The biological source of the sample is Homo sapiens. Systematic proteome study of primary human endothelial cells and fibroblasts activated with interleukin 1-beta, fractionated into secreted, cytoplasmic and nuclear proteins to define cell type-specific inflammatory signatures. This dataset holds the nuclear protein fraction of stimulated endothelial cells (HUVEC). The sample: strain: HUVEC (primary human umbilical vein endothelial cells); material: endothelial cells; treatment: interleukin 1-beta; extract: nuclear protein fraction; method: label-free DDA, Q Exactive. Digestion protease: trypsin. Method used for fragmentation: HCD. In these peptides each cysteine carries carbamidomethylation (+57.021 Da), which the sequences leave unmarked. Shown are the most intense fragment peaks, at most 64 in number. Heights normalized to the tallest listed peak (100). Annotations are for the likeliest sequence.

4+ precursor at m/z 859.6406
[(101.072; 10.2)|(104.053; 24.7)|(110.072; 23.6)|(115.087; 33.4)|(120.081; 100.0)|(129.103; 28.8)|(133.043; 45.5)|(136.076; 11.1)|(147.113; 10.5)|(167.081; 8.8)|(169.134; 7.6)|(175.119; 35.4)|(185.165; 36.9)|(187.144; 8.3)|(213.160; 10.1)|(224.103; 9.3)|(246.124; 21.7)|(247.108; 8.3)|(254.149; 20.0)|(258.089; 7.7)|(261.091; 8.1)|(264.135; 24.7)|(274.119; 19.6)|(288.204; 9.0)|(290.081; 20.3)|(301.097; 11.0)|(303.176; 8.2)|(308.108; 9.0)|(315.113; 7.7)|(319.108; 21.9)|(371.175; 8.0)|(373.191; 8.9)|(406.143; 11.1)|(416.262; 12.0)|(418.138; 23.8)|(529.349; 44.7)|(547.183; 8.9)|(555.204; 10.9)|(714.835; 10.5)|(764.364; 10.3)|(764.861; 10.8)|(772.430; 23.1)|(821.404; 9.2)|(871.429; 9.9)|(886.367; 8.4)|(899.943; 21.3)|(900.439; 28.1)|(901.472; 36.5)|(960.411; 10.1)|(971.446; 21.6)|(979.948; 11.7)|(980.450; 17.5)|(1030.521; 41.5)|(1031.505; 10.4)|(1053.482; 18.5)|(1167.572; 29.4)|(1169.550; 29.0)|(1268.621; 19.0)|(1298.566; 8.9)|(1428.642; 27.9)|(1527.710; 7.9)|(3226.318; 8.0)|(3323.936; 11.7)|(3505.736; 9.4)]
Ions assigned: {"y1": 175.119, "y2": 303.176, "y3": 416.262, "y4": 529.349, "y6": 772.430, "y7": 901.472, "y8": 1030.521, "y9": 1167.572, "y10": 1268.621, "y11": 1428.642, "y11++": 714.835, "y12": 1527.710, "y12++": 764.364, "y14++": 871.429, "y15++": 899.943, "y16++": 979.948, "y17++": 1053.482, "b2": 213.160, "b3": 373.191, "b9": 960.411, "y16-NH3++": 971.446, "b8-NH3": 886.367, "a2": 185.165, "int. CL-CO": 246.124, "int. PC": 258.089, "int. CL": 274.119, "int. CE": 290.081, "int. CGT-H2O": 301.097, "int. FC": 308.108, "int. GPC": 315.113, "int. CGT": 319.108, "int. PCL": 371.175, "int. CEQ": 418.138, "int. CEQE": 547.183, "Q immonium": 101.072, "H immonium": 110.072, "F immonium": 120.081, "C(cam) immonium": 133.043, "y12++ iso1": 764.861, "y15++ iso1": 900.439, "y16++ iso1": 980.450}
Sequence: IVCEQEGSGPCLFCGTLVCTHEEQDILQR
Conf.: 0.99
Chemical formula: C142H227N41O50S4
Matched intensity: 73%
Cleavages seen: 18 of 28
Source protein: Activating signal cointegrator 1 (TRIP4, Q15650)
Residues: 190-218
Organism: Homo sapiens
Measured neutral mass: 3434.533 Da
Order taken from the database: I1-V2, E4-G9, P10-L12, T16-L17, Q24-D25